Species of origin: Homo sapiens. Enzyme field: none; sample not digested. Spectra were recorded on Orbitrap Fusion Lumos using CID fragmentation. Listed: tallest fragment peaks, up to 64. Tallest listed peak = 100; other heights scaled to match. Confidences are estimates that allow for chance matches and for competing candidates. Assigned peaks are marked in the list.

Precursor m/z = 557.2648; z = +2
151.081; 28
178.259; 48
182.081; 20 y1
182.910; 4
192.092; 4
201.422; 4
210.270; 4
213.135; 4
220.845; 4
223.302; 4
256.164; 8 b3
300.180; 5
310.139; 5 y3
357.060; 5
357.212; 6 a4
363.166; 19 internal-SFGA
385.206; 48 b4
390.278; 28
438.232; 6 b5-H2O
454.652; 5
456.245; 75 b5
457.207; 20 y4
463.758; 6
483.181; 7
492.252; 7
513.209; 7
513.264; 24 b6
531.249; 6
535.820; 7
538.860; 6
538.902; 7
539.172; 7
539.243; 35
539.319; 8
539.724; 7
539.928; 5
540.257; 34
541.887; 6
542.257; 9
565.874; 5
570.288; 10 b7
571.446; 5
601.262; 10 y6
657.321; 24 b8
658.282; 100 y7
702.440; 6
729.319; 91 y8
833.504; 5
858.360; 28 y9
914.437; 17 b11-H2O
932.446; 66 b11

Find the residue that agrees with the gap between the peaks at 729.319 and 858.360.
The observed gap, 129.041, agrees with the residue mass of glutamate (E), 129.043.

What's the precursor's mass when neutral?
Multiplying (m/z − 1.00728) by 2 gives a neutral mass of 1112.515 Da.

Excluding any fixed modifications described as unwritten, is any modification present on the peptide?
The answer is no.

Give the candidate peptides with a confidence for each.
GVVEAGGSFGAY
Confidence: almost certain
Next best: nothing close

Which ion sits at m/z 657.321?
The signal at m/z 657.321 is annotated b8: the first 8 residues (GVVEAGGS), charge 1+.